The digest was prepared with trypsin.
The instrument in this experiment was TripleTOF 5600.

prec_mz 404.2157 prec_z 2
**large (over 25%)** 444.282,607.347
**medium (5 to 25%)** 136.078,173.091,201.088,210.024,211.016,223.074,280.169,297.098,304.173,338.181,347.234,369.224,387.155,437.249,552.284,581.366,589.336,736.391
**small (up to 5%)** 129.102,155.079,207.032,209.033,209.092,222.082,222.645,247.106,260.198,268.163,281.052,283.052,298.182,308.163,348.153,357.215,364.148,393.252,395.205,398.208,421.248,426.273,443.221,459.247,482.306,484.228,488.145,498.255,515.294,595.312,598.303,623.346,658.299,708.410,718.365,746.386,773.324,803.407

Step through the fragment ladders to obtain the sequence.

The 2+ precursor at m/z 404.2157 corresponds to a neutral mass of 806.417 Da.

y fragments, read from the C-terminus, starting with one water and one proton (19.018):
y2 260.198: +241.180 = possibly K + L/I (order not shown)
y3 347.234: +87.036 = S
y4 444.282: +97.048 = P
y5 607.347: +163.065 = Y
y6 736.391: +129.044 = E
MH+ - last y ion: 71.03 = A

The b ladder begins at 1.007 (a proton) and is read from the N-terminus:
b2 201.088: +200.081 = possibly A + E (order not shown)
b3 364.148: +163.060 = Y

Putting the steps together: AEYPS<gap 241.180>. This is not a full sequence.

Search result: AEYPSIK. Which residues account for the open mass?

IK accounts for the 241.180 gap (calc. 241.179).
The peptide's calculated mass is 806.417 Da.

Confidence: 99%
Fragment ions: y5 607.347; y4 444.282; y6 736.391; b2 201.088; a2 173.091; y3 347.234; y5-18 589.336; immonium Y 136.078; y5^2 304.173; y2 260.198; b3 364.148; y1-18 129.102; y4-18 426.273; y4^2 222.645